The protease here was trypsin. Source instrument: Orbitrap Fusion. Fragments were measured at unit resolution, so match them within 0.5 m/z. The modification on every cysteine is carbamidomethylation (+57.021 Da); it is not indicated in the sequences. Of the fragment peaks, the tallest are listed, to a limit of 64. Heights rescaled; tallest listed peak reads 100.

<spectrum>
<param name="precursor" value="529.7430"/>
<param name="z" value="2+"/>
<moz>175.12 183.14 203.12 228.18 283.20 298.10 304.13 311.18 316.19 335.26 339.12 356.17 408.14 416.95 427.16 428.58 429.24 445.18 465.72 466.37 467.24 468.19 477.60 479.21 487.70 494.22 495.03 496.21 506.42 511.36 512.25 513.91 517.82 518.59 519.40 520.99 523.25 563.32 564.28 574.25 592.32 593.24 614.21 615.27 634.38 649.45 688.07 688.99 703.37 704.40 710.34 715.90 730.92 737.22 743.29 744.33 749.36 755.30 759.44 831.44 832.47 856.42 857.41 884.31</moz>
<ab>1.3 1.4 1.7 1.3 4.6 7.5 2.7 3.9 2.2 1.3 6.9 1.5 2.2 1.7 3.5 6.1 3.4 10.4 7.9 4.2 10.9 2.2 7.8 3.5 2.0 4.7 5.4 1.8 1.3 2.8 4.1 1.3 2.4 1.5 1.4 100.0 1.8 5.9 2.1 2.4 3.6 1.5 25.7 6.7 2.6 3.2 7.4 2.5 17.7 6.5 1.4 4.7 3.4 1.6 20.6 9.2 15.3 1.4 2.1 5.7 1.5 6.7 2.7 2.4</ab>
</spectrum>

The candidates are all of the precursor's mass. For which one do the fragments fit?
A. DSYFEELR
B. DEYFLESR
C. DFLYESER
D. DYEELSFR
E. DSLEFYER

Candidate E, DSLEFYER.

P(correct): 0.99
Marked peaks:
520.99 precursor-18(2+)
614.21 y4
743.29 y5
467.24 y3
445.18 b4
744.33 y5 iso1
298.10 b3-18
615.27 y4 iso1
856.42 y6
592.32 b5
427.16 b4-18
857.41 y6 iso1
304.13 y2
574.25 b5-18
884.31 b7
468.19 y3 iso1
316.19 b3
593.24 b5 iso1
755.30 b6